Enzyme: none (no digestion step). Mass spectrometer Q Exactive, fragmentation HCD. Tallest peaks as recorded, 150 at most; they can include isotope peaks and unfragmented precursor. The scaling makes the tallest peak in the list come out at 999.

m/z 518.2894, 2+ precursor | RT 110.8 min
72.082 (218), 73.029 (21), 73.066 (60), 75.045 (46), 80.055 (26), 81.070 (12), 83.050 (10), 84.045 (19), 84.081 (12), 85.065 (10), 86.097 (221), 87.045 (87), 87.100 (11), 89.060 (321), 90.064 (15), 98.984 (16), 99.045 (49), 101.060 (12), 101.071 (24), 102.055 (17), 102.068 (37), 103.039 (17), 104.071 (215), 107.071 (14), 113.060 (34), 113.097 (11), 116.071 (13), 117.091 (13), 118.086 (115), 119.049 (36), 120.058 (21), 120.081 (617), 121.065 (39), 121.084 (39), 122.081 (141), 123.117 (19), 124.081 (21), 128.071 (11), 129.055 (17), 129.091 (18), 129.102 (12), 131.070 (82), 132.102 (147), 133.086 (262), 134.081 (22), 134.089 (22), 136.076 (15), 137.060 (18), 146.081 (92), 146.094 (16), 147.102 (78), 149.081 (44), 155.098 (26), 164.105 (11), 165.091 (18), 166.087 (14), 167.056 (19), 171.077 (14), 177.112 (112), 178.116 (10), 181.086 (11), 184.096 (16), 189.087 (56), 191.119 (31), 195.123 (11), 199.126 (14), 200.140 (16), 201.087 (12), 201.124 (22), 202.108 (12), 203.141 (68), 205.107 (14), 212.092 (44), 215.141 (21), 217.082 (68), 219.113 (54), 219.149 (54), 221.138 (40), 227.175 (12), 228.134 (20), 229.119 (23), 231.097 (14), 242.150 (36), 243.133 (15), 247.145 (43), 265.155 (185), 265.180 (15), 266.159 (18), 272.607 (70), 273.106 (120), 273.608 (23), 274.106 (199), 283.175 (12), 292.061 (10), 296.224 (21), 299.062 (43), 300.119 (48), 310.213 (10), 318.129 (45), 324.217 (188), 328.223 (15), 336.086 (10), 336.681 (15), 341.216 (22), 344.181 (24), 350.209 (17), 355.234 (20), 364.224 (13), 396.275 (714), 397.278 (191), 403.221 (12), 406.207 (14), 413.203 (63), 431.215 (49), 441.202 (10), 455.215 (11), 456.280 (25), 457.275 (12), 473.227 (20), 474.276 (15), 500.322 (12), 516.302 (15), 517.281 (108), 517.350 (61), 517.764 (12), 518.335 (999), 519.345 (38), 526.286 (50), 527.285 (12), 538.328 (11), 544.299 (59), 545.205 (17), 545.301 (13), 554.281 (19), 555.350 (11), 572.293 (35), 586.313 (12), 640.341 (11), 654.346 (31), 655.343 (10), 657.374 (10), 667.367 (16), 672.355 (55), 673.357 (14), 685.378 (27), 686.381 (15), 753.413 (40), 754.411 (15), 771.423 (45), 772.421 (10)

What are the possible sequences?
SETLLQVFV (firm)

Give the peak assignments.
imm(V) at 72.082, imm(E-18) at 84.045, imm(L/I) at 86.097, imm(L/I)+i at 87.100, imm(Q) at 101.071, imm(E) at 102.055, y(1) at 118.086, imm(F) at 120.081, imm(F)+i at 121.084, a(2) at 189.087, b(2) at 217.082, y(2)-18 at 247.145, y(2) at 265.155, y(2)+i at 266.159, b(3)-18 at 300.119, int(TLL-18) at 310.213, b(3) at 318.129, int(TLL) at 328.223, int(LQV) at 341.216, int(ETL) at 344.181, int(LLQ) at 355.234, y(3) at 364.224, a(4) at 403.221, b(4)-18 at 413.203, b(4) at 431.215, int(TLLQ) at 456.280, a(5) at 516.302, b(5)-18 at 526.286, b(5)-18+i at 527.285, b(5) at 544.299, b(5)+i at 545.301, b(6)-18 at 654.346, b(6) at 672.355, b(6)+i at 673.357, b(7)-18 at 753.413, b(7)-18+i at 754.411, b(7) at 771.423, b(7)+i at 772.421

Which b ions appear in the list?
b2, b3, b4, b5, b6 and b7.